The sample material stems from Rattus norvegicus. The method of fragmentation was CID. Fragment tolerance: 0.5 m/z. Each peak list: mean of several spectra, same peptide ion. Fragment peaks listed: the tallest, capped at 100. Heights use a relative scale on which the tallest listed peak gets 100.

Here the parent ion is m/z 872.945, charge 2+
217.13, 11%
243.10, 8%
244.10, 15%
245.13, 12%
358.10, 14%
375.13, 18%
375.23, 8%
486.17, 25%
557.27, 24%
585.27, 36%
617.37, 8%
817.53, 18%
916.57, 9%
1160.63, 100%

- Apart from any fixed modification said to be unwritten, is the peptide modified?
  Yes, it is modified: cyclisation to pyroglutamate on Q1.

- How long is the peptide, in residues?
  It contains 15 residues.

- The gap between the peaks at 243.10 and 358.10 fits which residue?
  A residue mass of 115.03, that of aspartate (D), matches the observed gap of 115.00.

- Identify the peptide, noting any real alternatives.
  Q[Gln->pyro-Glu]MDQVPFVSLIEDLK
Confidence: near certain

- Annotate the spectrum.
  243.10 = b2; 358.10 = b3; 375.13 = y3; 486.17 = b4; 557.27 = a5; 585.27 = b5; 617.37 = y5; 817.53 = y7 or y14^2; 916.57 = y8; 1160.63 = y10

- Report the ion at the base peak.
  m/z 1160.63: y10, the last 10 residues (PFVSLIEDLK), charge 1+.

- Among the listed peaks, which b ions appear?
  b2, b3, b4 and b5.

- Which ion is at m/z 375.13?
  The signal at m/z 375.13 is annotated y3: the last 3 residues (DLK), charge 1+.